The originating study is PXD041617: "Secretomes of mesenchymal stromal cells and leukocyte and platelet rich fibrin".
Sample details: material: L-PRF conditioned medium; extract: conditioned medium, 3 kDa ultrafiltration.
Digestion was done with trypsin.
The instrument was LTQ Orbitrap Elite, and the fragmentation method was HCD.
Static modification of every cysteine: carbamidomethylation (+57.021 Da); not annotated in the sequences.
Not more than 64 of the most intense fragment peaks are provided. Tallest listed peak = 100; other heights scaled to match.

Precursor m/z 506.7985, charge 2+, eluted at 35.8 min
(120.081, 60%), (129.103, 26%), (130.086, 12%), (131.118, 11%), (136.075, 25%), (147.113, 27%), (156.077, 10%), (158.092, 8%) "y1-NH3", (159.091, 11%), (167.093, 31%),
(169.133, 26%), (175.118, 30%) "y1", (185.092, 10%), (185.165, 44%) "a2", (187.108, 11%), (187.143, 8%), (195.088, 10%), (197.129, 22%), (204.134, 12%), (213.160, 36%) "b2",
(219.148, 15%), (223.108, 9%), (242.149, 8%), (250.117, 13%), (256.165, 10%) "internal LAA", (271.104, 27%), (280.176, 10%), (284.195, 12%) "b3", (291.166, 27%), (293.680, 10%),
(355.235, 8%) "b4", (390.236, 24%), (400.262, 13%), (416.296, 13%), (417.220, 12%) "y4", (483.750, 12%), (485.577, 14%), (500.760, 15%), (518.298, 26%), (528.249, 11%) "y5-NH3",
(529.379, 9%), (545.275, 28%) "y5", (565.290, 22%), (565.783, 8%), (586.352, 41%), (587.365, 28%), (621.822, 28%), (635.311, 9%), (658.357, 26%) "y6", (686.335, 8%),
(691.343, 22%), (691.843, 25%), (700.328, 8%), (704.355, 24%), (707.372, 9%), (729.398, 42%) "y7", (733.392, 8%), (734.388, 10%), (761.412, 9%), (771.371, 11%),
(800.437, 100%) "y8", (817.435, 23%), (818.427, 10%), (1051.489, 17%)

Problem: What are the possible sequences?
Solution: VLAALQAGNR (almost certain, 99%)

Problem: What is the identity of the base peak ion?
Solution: The ion y8 gives the peak at m/z 800.437; it corresponds to the last 8 residues (AALQAGNR), charge 1+.

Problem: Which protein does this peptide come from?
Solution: Talin-1 (TLN1, Q9Y490), residues 1964 to 1973.